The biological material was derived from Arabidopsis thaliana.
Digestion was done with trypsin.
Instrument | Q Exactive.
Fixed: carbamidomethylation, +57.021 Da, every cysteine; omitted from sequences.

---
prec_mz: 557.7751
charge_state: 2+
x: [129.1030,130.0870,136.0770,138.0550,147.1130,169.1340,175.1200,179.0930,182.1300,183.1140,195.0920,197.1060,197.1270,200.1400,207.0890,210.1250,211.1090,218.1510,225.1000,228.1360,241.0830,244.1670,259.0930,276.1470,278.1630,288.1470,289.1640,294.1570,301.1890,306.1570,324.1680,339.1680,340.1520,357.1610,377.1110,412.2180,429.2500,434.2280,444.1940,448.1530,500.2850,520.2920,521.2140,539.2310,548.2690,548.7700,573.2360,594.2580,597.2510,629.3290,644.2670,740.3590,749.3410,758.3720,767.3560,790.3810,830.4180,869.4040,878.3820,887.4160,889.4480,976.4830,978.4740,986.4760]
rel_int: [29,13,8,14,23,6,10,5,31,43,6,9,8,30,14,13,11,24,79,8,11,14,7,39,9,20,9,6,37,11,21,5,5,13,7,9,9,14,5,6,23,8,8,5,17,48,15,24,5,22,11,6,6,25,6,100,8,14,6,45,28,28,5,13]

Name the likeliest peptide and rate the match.
- QVEEEAQGPK | very strong

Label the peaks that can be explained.
y1 = 147.1130; y2 = 244.1670; y3 = 301.1890; y4 = 429.2500; y5 = 500.2850; y6 = 629.3290; y7 = 758.3720; y8 = 887.4160; y9 = 986.4760; b2 = 228.1360; y1-H2O = 129.1030; y1-NH3 = 130.0870; y4-NH3 = 412.2180; y7-H2O = 740.3590; y8-H2O = 869.4040; b2-H2O = 210.1250; b2-NH3 = 211.1090; b3-H2O = 339.1680; b3-NH3 = 340.1520; b5-H2O = 597.2510; a2 = 200.1400; parent-H2O^2+ = 548.7700

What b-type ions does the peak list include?
b2.